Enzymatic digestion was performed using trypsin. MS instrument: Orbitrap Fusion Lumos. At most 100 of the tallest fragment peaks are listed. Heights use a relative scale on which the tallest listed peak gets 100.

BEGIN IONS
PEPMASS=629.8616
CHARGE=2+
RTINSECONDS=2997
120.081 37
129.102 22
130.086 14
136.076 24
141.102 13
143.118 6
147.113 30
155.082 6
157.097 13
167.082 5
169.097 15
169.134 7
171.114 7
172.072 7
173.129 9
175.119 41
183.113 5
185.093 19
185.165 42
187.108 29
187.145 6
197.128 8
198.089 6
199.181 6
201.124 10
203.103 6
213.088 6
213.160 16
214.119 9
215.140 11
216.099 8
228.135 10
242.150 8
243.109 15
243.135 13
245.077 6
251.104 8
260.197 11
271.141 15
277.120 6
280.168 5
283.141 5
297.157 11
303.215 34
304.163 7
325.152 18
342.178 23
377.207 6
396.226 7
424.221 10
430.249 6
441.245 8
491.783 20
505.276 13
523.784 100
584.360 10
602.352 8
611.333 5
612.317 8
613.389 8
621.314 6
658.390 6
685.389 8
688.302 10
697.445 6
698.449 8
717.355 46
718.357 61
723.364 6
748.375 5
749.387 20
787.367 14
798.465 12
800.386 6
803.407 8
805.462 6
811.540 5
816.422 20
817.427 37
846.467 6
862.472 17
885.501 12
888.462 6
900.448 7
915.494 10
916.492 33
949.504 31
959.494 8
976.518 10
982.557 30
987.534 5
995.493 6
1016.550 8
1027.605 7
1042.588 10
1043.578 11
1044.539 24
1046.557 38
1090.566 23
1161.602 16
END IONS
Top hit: VLPSIM[+15.9949]NEVLK
Confidence in the match: very strong
Runners-up: none found
Formula: C56H99N13O17S
Calculated monoisotopic mass: 1257.7003 Da
Precursor mass error: +6.7 ppm
Bond coverage: 8 of 10
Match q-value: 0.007
Measured neutral mass: 1257.709 Da
Marked peaks: y1-H2O (129.102) | y1-NH3 (130.086) | y1 (147.113) | a2 (185.165) | b2 (213.160) | y2 (260.197) | y9-CH4SO 2+ (491.783) | y9 2+ (523.784) | y5 (602.352) | y6-CH4SO (685.389) | int PSIM[+15.9949]NE (688.302) | y6 (749.387) | y7 (862.472) | y8-CH4SO (885.501) | b8 (900.448) | y8 (949.504) | y9-CH4SO (982.557) | y9 (1046.557)